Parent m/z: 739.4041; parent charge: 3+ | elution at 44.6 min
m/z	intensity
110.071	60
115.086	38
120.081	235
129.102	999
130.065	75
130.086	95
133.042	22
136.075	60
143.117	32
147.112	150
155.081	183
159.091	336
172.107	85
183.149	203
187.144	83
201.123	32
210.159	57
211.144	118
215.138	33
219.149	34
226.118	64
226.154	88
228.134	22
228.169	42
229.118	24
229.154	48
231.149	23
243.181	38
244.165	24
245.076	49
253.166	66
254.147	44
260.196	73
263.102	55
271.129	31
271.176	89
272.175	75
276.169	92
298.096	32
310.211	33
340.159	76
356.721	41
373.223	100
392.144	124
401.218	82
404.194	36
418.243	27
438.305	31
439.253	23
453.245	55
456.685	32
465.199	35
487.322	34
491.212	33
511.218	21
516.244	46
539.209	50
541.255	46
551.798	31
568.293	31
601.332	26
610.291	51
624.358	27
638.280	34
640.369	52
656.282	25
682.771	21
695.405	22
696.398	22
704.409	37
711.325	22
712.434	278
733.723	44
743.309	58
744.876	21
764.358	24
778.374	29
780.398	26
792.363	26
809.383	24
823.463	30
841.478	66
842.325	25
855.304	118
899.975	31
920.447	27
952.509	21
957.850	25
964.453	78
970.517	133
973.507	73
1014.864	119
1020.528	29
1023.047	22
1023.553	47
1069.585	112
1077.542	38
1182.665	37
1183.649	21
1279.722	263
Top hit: [Carbamyl]-KVFDEFKPLVEEPQNLIK
Probability: 99%
Not ruled out: nothing close
Modifications: carbamylation on the N-terminus; Calculated mass: 2215.1889 Da; Bonds covered: 14 of 17; Neutral mass: 2215.190 Da; Order taken from the database: D4-F6, P13-Q14
Fragment ions:
Imm-F: 120.08
y(1)-H2O: 129.10
y(1)-NH3: 130.09
y(1): 147.11
b(1): 172.11
y(3)++: 187.14
a(2): 243.18
y(4)++: 244.17
b(2)-H2O: 253.17
b(2)-NH3: 254.15
y(2): 260.20
b(2): 271.18
PLV internal: 310.21
PQN internal: 340.16
y(6)++: 356.72
FKP internal: 373.22
FDE internal: 392.14
b(3)-NH3: 401.22
b(3): 418.24
KPLV internal: 438.31
PLVE internal: 439.25
PQNL internal: 453.25
y(4): 487.32
VFDE internal: 491.21
b(4)-NH3: 516.24
FDEF internal: 539.21
PLVEE internal: 568.29
y(11)++: 640.37
y(6)-NH3: 695.41
y(12)++: 704.41
y(6): 712.43
precursor-NH3+++: 733.72
b(6): 809.38
y(7)-H2O: 823.46
y(7): 841.48
y(15)++: 899.98
b(7)-NH3: 920.45
y(8)-H2O: 952.51
y(8): 970.52
y(16)++: 973.51
y(17)++: 1023.05
y(17)++ iso1: 1023.55
y(9): 1069.59
y(10): 1182.67
y(11): 1279.72

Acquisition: The sample originates from Homo sapiens. Conditions of this sample: material: urine; clinical group: healthy; extract: protein fraction (ultrafiltration retentate, digested); fraction: fraction 6; method: LC-MS/MS, Q Exactive. Fragment ions were generated by HCD.